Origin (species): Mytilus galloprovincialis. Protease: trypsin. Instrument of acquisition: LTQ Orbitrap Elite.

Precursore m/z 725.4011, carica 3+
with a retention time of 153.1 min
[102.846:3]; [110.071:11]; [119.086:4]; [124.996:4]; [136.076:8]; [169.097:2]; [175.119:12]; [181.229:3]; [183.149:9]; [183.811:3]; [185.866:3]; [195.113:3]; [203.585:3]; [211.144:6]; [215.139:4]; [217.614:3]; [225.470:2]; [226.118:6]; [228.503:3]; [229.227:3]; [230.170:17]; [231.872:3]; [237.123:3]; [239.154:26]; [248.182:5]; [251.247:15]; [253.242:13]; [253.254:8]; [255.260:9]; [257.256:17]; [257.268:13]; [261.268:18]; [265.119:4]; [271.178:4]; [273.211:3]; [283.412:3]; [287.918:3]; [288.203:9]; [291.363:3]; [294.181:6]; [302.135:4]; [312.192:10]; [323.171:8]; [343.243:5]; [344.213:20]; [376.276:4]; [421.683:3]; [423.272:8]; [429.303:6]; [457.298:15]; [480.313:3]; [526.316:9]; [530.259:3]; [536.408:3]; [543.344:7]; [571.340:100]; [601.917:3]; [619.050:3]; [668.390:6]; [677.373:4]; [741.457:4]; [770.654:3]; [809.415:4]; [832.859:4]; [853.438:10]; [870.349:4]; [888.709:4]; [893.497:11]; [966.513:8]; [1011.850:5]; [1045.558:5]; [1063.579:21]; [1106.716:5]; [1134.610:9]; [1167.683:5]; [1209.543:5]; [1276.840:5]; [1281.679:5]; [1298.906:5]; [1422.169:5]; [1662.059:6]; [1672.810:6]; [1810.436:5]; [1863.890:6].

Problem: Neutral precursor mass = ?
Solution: First m/z − 1.00728, then × 3: 2173.181 Da.

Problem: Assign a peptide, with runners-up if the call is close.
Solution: [TMT6plex]-NLNPPQFAPLTYTAEIR [0.99]

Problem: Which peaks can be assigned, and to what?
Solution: 175.119: y1 +R; 288.203: y2 +I; 853.438: y7; 966.513: y8 +L; 1063.579: y9 +P; 1134.610: y10 +A; 1281.679: y11 +F; 344.213: b1 +[TMT6plex]-N; 457.298: b2 +L; 571.340: b3 +N; 668.390: b4 +P; 893.497: b6 +PQ; 271.178: y2-17; 1045.558: y9-18; 429.303: a2; 543.344: a3; 294.181: internal PLT-18; 302.135: internal TAE; 312.192: internal PLT; 323.171: internal PPQ; 136.076: immonium Y; 230.170: cleaved tag

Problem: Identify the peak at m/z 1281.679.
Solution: m/z: 1281.679 | Ion: y11 | Description: the last 11 residues (FAPLTYTAEIR), charge 1+

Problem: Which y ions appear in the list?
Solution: y1, y2, y7, y8, y9, y10 and y11.